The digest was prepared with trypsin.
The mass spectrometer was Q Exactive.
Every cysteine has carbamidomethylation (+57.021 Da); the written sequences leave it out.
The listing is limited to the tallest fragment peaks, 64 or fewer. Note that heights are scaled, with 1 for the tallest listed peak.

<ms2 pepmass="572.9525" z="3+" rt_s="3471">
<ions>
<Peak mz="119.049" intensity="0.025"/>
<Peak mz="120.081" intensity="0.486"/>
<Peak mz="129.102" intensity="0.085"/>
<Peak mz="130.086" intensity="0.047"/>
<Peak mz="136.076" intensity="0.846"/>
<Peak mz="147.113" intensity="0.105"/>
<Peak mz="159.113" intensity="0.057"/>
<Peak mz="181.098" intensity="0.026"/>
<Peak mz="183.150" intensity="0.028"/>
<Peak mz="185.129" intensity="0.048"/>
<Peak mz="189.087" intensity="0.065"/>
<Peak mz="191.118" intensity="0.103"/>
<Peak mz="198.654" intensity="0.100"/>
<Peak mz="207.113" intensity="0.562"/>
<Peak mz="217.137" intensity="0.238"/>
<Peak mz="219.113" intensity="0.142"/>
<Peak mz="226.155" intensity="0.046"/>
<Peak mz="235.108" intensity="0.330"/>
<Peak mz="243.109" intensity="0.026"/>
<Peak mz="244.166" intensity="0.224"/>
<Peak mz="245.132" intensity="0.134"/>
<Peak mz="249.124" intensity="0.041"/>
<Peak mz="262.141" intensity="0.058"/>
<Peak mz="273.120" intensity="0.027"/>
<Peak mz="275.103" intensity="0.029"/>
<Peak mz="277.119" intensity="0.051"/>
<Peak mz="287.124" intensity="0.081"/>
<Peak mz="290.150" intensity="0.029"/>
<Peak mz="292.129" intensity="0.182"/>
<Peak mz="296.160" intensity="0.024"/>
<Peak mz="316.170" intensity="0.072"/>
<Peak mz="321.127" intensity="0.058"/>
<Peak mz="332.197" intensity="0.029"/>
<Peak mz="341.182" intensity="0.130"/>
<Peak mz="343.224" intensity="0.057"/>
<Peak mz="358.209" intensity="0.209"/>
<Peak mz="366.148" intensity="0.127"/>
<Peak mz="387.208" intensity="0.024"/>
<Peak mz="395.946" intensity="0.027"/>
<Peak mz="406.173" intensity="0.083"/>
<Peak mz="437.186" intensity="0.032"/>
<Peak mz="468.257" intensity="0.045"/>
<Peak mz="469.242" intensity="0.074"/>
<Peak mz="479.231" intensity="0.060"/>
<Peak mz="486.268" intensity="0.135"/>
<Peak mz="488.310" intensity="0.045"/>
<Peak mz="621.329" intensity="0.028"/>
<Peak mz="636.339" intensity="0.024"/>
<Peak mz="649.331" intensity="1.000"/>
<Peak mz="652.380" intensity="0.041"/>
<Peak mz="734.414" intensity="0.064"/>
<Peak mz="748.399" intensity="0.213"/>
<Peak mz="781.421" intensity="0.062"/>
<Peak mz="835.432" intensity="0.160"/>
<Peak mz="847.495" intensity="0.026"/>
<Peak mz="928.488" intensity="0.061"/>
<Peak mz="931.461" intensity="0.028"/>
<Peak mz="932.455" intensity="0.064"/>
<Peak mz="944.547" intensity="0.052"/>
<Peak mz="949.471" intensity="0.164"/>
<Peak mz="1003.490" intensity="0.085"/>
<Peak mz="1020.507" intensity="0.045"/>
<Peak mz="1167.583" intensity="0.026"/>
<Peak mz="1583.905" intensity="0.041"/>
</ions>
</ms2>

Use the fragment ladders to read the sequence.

For precursor m/z 572.9525 and charge 3+: neutral mass 1715.836 Da.

y-ion ladder, read starting at the C-terminus, from H2O plus a proton (19.018):
y1 147.113: +128.095 = K
y2 244.166: +97.053 = P
y3 358.209: +114.043 = N
y4 486.268: +128.059 = Q
y5 649.331: +163.063 = Y
y6 748.399: +99.068 = V
y7 835.432: +87.033 = S
y8 949.471: +114.039 = N
y9 1020.507: +71.036 = A
y10 1167.583: +147.076 = F
How far from the last y ion to MH+? 549.26 = a gap that this step does not resolve

b ions in order from the N-terminus, measured from a proton (1.007):
b2 235.108: +234.101 = possibly A + Y, or F + S, or H + P
b3 366.148: +131.040 = M
b4 479.231: +113.083 = L/I

Joining the ladders at b 479.231 and y 1167.583: 71.04 = A

That gives {234.101}MLAFANSVYQNPK; these steps do not settle the rest. L is written for L/I.

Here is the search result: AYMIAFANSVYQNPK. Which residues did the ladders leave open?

Gap 234.101 -> AY (234.100)
Calculated mass 1715.834 Da; observed 1715.836 Da.

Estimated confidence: 99%
Fragment assignments:
649.331 → y5
136.076 → immonium Y
207.113 → a2
120.081 → immonium F
235.108 → b2
217.137 → internal MI-CO
244.166 → y2
748.399 → y6
358.209 → y3
292.129 → internal YQ
949.471 → y8
835.432 → y7
219.113 → internal AF
486.268 → y4
245.132 → internal MI
341.182 → y3-NH3
366.148 → b3
147.113 → y1
191.118 → internal AF-CO
1003.490 → y9-NH3
129.102 → y1-H2O
406.173 → internal YQN
469.242 → y4-NH3
316.170 → internal MIA
932.455 → y8-NH3
479.231 → b4
185.129 → internal IA
130.086 → y1-NH3
226.155 → y2-H2O
1020.507 → y9
468.257 → y4-H2O
290.150 → internal AFA
332.197 → internal IAF
931.461 → y8-H2O
273.120 → internal ANS
243.109 → internal QN
1167.583 → y10